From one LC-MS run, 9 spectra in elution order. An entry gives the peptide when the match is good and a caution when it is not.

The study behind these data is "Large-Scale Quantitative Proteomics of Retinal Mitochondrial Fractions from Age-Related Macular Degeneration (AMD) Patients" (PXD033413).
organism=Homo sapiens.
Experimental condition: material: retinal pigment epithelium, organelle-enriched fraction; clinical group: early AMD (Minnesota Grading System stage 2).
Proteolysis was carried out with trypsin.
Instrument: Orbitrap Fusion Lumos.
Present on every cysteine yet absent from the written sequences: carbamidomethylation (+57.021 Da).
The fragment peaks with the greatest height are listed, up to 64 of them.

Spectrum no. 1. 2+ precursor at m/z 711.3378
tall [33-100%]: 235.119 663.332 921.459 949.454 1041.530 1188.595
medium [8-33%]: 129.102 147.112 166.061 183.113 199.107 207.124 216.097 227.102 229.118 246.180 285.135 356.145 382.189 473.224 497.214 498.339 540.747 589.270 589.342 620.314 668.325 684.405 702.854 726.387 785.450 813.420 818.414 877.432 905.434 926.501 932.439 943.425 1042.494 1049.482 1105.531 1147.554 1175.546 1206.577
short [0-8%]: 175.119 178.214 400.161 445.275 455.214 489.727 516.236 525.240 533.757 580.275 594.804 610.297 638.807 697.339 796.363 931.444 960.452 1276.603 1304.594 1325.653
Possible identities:
- TNTFRPTMPEEV (0.99)
Ions assigned: 216.097: b2; 229.118: y2-H2O; 356.145: PEE internal; 455.214: y4-H2O; 473.224: y4; 620.314: b5; 818.414: b7; 921.459: a8; 931.444: b8-H2O; 949.454: b8; 1105.531: y9; 1147.554: a10; 1175.546: b10; 1206.577: y10; 1276.603: a11; 1304.594: b11

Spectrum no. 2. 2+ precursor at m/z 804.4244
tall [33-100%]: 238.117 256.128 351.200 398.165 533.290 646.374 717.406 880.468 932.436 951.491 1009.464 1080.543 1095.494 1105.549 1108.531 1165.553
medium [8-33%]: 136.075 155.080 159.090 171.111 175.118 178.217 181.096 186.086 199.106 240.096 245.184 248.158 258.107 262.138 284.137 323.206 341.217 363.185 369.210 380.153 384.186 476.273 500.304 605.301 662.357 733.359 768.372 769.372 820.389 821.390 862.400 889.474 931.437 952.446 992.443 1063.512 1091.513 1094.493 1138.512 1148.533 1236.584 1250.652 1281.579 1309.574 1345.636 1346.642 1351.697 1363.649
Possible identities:
- VKGYENGNFVGPTII (0.85)
Ions assigned: 136.075: immonium Y; 238.117: GPT-H2O internal; 245.184: y2; 256.128: GPT internal; 369.210: GPTI internal; 500.304: y5; 862.400: b8; 992.443: b9-NH3; 1009.464: b9; 1080.543: a10; 1091.513: b10-NH3; 1108.531: b10; 1148.533: b11-NH3; 1165.553: b11; 1345.636: b13-H2O; 1346.642: b13-H2O isotope; 1363.649: b13

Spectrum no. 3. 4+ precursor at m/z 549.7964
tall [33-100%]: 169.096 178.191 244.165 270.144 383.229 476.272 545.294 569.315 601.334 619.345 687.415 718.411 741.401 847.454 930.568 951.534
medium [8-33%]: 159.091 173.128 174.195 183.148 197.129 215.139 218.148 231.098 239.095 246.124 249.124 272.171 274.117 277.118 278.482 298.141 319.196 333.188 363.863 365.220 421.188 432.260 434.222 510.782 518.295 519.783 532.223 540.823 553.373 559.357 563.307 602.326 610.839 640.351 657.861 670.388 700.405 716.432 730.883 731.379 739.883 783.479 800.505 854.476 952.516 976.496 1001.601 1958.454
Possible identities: none found

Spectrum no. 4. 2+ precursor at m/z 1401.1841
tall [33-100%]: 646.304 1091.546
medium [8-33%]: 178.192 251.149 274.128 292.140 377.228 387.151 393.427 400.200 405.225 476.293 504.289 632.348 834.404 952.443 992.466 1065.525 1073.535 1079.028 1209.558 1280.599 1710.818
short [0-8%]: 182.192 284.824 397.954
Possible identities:
- GPHLVQSDGTVPFWAHAGNAIPSSDQI (0.90)
Ions assigned: 251.149: HL internal; 274.128: b3-H2O; 292.140: b3; 377.228: a4; 387.151: PSSD internal; 405.225: b4; 476.293: a5; 504.289: b5; 632.348: b6; 646.304: y6; 834.404: b8; 992.466: b10; 1073.535: b11-H2O; 1091.546: b11; 1280.599: y13; 1710.818: y16

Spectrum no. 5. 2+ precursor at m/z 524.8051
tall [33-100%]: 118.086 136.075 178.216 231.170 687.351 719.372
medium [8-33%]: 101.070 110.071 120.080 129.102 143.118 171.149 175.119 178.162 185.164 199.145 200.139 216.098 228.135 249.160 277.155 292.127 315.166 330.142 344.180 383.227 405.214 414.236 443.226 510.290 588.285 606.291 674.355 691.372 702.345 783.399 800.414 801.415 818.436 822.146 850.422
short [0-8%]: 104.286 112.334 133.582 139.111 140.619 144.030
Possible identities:
- LYQSNLVLV (0.99)
Ions assigned: 101.070: immonium Q; 118.086: y1; 136.075: immonium Y; 200.139: NL-CO internal; 216.098: QS internal; 228.135: NL internal; 231.170: y2; 249.160: a2; 277.155: b2; 292.127: YQ internal; 315.166: SNL internal; 330.142: QSN internal; 405.214: b3; 414.236: SNLV internal; 443.226: QSNL internal; 588.285: b5-H2O; 606.291: b5; 702.345: b6-NH3; 719.372: b6; 801.415: b7-NH3; 818.436: b7

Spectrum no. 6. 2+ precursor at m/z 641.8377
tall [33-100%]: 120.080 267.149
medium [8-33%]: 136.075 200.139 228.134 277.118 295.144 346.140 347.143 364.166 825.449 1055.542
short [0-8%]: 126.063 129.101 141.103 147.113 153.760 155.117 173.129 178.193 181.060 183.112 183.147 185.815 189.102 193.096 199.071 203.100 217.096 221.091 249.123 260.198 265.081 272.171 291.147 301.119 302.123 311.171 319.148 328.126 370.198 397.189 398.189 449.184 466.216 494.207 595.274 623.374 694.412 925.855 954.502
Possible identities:
- NLTEMAYSLLK (0.99)
Ions assigned: 129.101: y1-H2O; 136.075: immonium Y; 147.113: y1; 200.139: a2; 228.134: b2; 260.198: y2; 311.171: b3-H2O; 623.374: y5; 694.412: y6; 825.449: y7; 954.502: y8; 1055.542: y9

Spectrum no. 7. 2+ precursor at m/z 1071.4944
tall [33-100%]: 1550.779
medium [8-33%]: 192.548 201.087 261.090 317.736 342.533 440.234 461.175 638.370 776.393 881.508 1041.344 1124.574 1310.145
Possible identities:
- AEMEMPDTLEDLEVVQHR (0.90)
Ions assigned: 201.087: b2; 261.090: EM internal; 440.234: y3; 461.175: b4; 638.370: y5; 1124.574: y9; 1550.779: y13

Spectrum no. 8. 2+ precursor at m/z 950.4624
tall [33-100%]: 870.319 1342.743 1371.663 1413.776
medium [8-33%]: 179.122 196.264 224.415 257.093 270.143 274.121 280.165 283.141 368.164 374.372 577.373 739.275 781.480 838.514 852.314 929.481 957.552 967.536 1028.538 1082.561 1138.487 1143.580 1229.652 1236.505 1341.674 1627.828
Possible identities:
- LCSYFFDEGPPVLLDK (0.90)
Ions assigned: 274.121: b2; 781.480: y7; 838.514: y8; 967.536: y9; 1082.561: y10; 1229.652: y11

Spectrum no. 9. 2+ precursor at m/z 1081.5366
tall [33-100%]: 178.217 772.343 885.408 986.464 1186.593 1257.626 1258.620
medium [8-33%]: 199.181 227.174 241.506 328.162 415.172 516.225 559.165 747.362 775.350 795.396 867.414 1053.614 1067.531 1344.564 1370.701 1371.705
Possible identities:
- YTLNNWLATVTLGQAGMHAT (0.90)
Ions assigned: 328.162: y3; 415.172: NNW internal; 516.225: y5; 772.343: y8; 775.350: b6-NH3; 867.414: y9-H2O; 885.408: y9; 986.464: y10; 1067.531: y11-H2O; 1186.593: y12; 1257.626: y13; 1258.620: y13 isotope; 1370.701: y14; 1371.705: y14 isotope